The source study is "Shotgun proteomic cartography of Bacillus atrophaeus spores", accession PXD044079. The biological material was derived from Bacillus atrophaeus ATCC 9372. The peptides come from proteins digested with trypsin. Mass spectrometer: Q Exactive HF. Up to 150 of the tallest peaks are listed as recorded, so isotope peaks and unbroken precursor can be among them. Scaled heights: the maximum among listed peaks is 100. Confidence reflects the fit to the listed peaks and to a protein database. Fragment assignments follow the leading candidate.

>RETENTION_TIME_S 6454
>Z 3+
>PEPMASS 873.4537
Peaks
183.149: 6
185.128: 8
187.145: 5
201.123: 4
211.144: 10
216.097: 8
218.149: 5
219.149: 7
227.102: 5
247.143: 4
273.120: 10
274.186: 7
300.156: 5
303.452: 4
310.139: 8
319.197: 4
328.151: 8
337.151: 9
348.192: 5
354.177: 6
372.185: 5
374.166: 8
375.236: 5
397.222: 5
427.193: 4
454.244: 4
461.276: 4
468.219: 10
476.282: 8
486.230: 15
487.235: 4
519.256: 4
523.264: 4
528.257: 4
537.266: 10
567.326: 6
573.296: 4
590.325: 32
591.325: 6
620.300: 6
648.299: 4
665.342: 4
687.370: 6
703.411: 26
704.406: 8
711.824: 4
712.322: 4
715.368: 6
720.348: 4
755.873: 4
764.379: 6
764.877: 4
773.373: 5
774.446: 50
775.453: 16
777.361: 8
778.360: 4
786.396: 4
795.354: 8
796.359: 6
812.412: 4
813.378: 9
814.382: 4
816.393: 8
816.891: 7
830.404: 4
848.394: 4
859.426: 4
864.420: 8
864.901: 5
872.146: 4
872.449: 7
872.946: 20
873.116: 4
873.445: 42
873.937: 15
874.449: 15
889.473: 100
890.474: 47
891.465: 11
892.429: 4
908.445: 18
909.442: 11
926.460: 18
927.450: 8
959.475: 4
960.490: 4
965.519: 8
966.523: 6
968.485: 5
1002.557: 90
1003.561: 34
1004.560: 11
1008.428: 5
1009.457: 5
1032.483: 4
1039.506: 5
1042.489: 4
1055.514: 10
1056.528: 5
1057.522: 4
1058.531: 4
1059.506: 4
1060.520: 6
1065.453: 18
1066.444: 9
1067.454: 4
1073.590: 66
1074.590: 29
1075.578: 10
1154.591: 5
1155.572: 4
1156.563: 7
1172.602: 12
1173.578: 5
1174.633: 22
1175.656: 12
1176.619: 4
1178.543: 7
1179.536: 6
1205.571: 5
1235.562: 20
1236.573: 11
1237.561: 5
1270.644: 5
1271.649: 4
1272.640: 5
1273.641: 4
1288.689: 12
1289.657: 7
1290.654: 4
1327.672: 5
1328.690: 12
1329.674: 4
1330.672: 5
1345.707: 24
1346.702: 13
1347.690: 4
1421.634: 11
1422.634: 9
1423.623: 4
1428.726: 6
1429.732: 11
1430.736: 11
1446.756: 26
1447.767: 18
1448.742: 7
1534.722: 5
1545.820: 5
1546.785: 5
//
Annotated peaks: 274.186 [y2], 375.236 [y3], 476.282 [y4], 590.325 [y5], 703.411 [y6], 774.446 [y7], 889.473 [y8], 1002.557 [y9], 1073.590 [y10], 1174.633 [y11], 1288.689 [y12], 1345.707 [y13], 1446.756 [y14], 1545.820 [y15], 372.185 [b3], 486.230 [b4], 813.378 [b7], 926.460 [b8], 537.266 [b9^2], 1172.602 [b10], 1330.672 [b12], 773.373 [b14^2], 573.296 [y5-17], 1327.672 [y13-18], 1328.690 [y13-17], 1428.726 [y14-18], 1429.732 [y14-17], 715.368 [y14-17^2], 354.177 [b3-18], 468.219 [b4-18], 795.354 [b7-18], 908.445 [b8-18], 1055.514 [b9-18], 528.257 [b9-18^2], 1154.591 [b10-18], 1155.572 [b10-17], 764.379 [b14-18^2], 216.097 [a2], 873.445 [parent^3], 185.128 [int AI], 201.123 [int VT], 219.149 [int FV-28], 227.102 [int PE], 247.143 [int FV], 273.120 [int TGN], 300.156 [int AID], 310.139 [int PET-18], 328.151 [int PET], 348.192 [int FVT], 374.166 [int TGNT], 454.244 [int NKNP], 461.276 [int TIFV], 687.370 [int PETIFV], 487.235 [b4 isotope], 591.325 [y5 isotope], 764.877 [b14-18^2 isotope], 775.453 [y7 isotope], 796.359 [b7-18 isotope], 814.382 [b7 isotope], 890.474 [y8 isotope], 909.442 [b8-18 isotope], 1003.561 [y9 isotope], 1004.560 [y9 2nd isotope], 1074.590 [y10 isotope], 1346.702 [y13 isotope], 1430.736 [y14-17 isotope], 1447.767 [y14 isotope]
Putative IDs:
- ENKNPETIFVTGNTAIDALNTTVR - 0.99
Mods: none
Error: +1.7 ppm
Explained intensity: 66%
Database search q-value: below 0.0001